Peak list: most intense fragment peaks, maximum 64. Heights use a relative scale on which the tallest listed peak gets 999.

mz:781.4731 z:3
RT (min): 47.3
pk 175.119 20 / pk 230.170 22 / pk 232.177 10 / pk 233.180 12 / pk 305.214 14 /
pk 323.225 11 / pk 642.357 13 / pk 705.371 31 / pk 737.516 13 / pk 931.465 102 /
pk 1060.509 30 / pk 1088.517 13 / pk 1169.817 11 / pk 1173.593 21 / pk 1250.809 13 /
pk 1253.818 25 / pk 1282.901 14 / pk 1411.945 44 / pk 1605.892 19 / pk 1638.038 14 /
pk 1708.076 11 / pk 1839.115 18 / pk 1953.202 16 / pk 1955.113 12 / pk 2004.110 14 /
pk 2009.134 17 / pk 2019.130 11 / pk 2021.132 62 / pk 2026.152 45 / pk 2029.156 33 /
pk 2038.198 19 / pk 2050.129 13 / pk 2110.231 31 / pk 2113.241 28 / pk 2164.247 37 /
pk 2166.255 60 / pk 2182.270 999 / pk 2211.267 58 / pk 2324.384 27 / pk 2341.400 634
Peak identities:
* 175.12 = y1
* 705.37 = y6
* 931.47 = y8
* 1060.51 = y9
* 1173.59 = y10
* 1605.89 = y11
* 737.52 = b1
* 1169.82 = b2
* 1282.90 = b3
* 1411.95 = b4
* 1638.04 = b6
* 1953.20 = b9
* 305.21 = intact tag
Suggested sequence: (tmtpro)-K(tmtpro)K(tmtpro)IEPEAMLQSR
Estimated probability: 90%
Modifications: a TMTpro tag on the N-terminus, a TMTpro tag on K1 and a TMTpro tag on K2 | Elemental formula: C85[13C]21H183N21[15N]6O28S | Explained intensity: 13% | Backbone bonds with an ion: 7 of 11 | Protein: Band 4.1-like protein 1 (Epb41l1, Q9WTP0) | Species: Rattus norvegicus | Measured neutral mass: 2341.397 Da

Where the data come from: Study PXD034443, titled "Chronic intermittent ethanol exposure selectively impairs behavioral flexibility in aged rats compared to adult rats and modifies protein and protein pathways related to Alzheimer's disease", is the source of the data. The sample material stems from Rattus norvegicus. The sample: material: hippocampus; time: aged (70 weeks old at start); tmt mix: ethanol gavage and water gavage rats; fraction: 15. The enzyme used for digestion was trypsin. Mass spectrometer: Q Exactive HF.